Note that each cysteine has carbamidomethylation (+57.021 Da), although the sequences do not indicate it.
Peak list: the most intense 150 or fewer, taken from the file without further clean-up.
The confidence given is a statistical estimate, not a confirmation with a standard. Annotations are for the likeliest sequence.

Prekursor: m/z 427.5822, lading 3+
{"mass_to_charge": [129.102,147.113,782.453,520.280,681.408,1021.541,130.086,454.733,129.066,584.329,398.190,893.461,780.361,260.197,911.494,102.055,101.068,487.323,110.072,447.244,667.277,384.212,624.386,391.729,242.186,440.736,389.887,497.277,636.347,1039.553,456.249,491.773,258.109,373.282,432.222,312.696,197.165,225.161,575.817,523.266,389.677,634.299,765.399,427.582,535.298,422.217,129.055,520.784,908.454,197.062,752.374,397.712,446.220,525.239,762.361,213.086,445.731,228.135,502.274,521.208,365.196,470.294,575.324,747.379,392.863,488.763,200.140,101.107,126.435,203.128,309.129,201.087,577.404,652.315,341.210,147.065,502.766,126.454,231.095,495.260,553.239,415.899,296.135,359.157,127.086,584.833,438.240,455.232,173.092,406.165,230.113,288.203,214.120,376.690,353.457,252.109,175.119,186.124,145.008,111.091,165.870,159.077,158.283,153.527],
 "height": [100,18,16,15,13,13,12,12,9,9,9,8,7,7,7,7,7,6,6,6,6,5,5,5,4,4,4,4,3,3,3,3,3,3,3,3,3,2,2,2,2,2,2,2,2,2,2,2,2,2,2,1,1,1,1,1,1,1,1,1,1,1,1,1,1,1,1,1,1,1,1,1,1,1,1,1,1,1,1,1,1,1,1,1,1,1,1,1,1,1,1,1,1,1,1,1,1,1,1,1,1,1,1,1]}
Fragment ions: 129.102 is y1-H2O; 147.113 is y1; 782.453 is y7; 520.280 is y10++; 681.408 is y6; 1021.541 is b10; 130.086 is y1-NH3; 454.733 is b9++; 129.066 is int. GA; 584.329 is y11++; 260.197 is y2; 911.494 is y8; 102.055 is imm(E); 487.323 is y4; 110.072 is imm(H); 447.244 is y8-H2O++; 624.386 is y5; 391.729 is y7++; 242.186 is b2; 389.887 is y11+++; 1039.553 is y10; 456.249 is y8++; 491.773 is y9++; 258.109 is int. GAE; 373.282 is y3; 312.696 is y5++; 225.161 is b2-NH3; 575.817 is y11-NH3++; 427.582 is precursor+++; 422.217 is int. GHNL; 520.784 is y10++ iso1; 908.454 is b9; 397.712 is b8++; 446.220 is b9-NH3++; 213.086 is int. ET-H2O; 445.731 is b9-H2O++; 228.135 is int. NL; 502.274 is b10-H2O++; 365.196 is int. HNL; 470.294 is y4-NH3; 575.324 is y11-H2O++; 200.140 is int. NL-CO; 101.107 is imm(K); 309.129 is int. GHN; 201.087 is int. AE; 341.210 is y6++; 502.766 is b10-NH3++; 231.095 is int. ET; 296.135 is int. TGH; 359.157 is int. GAET; 584.833 is y11++ iso1; 455.232 is b9++ iso1; 173.092 is int. AE-CO; 252.109 is int. HN; 186.124 is int. KG; 159.077 is int. TG
Hits:
1. LKGAETGHNLLK 99%
Modifications: none; Chemical formula: C56H97N17O17; Backbone bonds with an ion: 11 of 11; From protein: Vacuolar ATP synthase subunit D (SMACR_03798, A0A8S9A0P1); Neutral mass: 1279.725 Da; Termini: one end was not made by the enzyme; Order not fixed by the main ion series: none

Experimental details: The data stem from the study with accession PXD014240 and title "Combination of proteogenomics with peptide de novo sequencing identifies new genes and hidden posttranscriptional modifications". Sampled organism(s): Sordaria macrospora. Sample conditions: strain: R19027 (wild type); genotype: wild type; genome: PRJNA391581; material: mycelium; time: 7 days; medium: BMM liquid medium; method: trypsin digestion, pH 8. The protein sample was treated with trypsin for digestion.